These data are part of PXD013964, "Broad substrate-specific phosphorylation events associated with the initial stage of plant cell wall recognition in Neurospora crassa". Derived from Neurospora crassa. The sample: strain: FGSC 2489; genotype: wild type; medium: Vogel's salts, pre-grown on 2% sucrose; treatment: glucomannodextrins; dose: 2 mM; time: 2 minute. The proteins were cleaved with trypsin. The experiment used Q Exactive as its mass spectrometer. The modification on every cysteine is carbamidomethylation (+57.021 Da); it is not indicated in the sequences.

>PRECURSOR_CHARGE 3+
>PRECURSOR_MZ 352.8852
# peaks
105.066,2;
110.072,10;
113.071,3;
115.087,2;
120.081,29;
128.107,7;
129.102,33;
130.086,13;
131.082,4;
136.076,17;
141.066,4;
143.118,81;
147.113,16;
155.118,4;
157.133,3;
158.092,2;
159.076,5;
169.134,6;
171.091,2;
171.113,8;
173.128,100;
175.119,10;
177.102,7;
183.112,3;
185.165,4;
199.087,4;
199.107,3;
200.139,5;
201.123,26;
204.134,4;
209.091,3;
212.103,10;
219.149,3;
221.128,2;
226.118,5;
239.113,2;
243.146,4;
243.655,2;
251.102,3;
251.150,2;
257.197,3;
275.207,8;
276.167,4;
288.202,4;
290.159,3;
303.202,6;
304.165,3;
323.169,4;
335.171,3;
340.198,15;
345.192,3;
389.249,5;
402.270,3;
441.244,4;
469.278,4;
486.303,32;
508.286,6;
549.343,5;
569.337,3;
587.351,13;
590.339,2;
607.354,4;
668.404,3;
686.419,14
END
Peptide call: GISIVTPNKK
How sure: 99%
Mods: none | Formula: C47H85N13O14 | Calculated monoisotopic mass: 1055.6339 Da | Precursor error: -0.1 ppm | Matched intensity: 42% | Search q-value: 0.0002 | Organism: Neurospora crassa
Marked peaks: 147.113: y_1, 275.207: y_2, 389.249: y_3, 486.303: y_4, 243.655: y_4++, 587.351: y_5, 686.419: y_6, 171.113: b_2, 668.404: b_7, 129.102: y_1-H2O, 130.086: y_1-NH3, 257.197: y_2-H2O, 469.278: y_4-NH3, 569.337: y_5-H2O, 143.118: a_2, 340.198: internal PNK, 441.244: internal TPNK